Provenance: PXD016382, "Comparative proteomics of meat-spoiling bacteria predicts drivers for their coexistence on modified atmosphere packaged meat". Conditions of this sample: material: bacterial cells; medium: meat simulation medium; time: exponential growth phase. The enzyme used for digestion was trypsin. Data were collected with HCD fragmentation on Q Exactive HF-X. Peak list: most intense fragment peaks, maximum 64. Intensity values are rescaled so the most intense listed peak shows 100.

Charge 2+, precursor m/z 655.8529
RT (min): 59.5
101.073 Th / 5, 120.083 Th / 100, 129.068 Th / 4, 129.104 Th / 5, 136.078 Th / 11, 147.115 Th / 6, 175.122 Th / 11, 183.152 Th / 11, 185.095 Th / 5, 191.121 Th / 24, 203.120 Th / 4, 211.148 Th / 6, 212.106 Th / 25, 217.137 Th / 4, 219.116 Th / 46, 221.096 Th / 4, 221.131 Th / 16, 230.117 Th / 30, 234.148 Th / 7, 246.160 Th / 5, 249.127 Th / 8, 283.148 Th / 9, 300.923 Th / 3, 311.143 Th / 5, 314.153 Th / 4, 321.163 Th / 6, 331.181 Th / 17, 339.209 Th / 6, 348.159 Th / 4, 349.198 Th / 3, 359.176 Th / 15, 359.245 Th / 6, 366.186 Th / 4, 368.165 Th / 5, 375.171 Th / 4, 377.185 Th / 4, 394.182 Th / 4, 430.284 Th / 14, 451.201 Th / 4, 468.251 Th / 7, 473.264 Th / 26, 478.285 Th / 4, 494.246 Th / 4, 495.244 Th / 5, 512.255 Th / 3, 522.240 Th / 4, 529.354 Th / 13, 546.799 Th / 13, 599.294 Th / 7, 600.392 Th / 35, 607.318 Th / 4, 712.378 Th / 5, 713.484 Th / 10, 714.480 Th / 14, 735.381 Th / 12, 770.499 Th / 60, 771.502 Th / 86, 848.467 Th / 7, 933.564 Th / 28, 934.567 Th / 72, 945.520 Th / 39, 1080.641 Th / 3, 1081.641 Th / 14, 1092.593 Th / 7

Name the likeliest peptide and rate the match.
FAFPIQEMISK (99%)

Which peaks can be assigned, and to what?
  120.083 imm F
  219.116 b2
  945.520 y8
  473.264 y8^2+
  191.121 a2
  546.799 y9^2+
  735.381 y6
  599.294 int. PIQEM
  848.467 y7
  1092.593 y9
  468.251 int. PIQE
  234.148 y2
  147.115 y1
  339.209 int. PIQ
  712.378 int. PIQEMI
  129.104 y1-H2O
  101.073 imm Q
  366.186 b3
  607.318 y5
Likely also present: GATFYGIAVALAR/2 at m/z 655.38, with b2 129.068, y1 175.122, b3 230.117, y2 246.160, y3 359.245, b4 377.185, y4 430.284, y5 529.354, y6 600.392, y8 770.499, y9 933.564, y10 1080.641